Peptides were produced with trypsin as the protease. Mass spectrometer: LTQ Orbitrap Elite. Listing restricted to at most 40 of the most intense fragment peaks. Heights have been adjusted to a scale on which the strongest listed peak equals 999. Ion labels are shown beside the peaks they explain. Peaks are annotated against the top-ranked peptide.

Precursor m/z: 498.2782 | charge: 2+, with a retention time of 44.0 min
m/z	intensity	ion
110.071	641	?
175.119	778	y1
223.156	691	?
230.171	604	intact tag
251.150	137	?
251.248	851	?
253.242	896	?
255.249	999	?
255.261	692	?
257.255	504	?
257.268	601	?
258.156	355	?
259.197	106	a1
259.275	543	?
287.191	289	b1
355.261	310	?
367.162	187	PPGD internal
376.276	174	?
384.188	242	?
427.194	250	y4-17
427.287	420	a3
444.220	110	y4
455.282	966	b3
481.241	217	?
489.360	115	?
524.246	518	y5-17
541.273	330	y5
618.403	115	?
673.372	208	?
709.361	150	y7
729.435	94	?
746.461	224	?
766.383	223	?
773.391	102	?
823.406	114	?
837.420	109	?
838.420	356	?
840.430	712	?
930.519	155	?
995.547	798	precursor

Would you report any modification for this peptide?
Yep: a TMT 6/10/11-plex tag on the N-terminus.

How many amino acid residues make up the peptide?
Length: 8 residues.

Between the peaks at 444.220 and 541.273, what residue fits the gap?
The step is 97.053; proline (P) has residue mass 97.053 and matches it.

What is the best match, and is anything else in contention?
(+229.16)-GPAPPGDR
Confidence in the match: high